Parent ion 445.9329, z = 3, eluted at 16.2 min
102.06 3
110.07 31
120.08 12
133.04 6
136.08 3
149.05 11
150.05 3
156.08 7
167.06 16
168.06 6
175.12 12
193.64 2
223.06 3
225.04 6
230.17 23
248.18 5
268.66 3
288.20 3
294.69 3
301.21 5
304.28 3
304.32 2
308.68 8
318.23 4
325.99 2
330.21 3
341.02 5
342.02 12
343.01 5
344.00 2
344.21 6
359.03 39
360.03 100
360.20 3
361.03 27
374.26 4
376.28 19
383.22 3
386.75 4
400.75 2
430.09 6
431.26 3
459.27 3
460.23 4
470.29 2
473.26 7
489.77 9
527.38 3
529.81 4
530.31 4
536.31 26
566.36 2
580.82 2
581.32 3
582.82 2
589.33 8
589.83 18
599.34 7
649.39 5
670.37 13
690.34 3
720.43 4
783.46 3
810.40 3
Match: [TMT6plex]-RTEALC[Carbamidomethyl]K[TMT6plex]
Reliability: 98%
Modifications: a TMT 6/10/11-plex tag on the N-terminus, carbamidomethylation on C6 and a TMT 6/10/11-plex tag on K7
Calculated monoisotopic mass: 1334.7746 Da
Precursor mass error: +1.7 ppm
Share of listed intensity explained: 23%
Cleavages seen: 5 of 6
Species: Rattus norvegicus
Neutral mass: 1334.777 Da
Order taken from the database: T2-E3
Annotation: 102.06: immonium E, 133.04: immonium C(cam), 193.64: b1(2+), 230.17: intact tag, 268.66: y2(2+), 308.68: b3(2+), 376.28: y1, 400.75: b5(2+), 470.29: b2-NH3, 536.31: y2, 599.34: b3-NH3, 649.39: y3, 670.37: b4-NH3, 720.43: y4, 783.46: b5-NH3

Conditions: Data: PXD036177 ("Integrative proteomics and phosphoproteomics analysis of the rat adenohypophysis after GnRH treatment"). The sample is from Rattus norvegicus. Conditions of this sample: material: adenohypophysis; multiplexed conditions: negative control and GnRH (gonadorelin) treated. Enzyme used for proteolysis: trypsin. Instrument and fragmentation method: Q Exactive HF, HCD.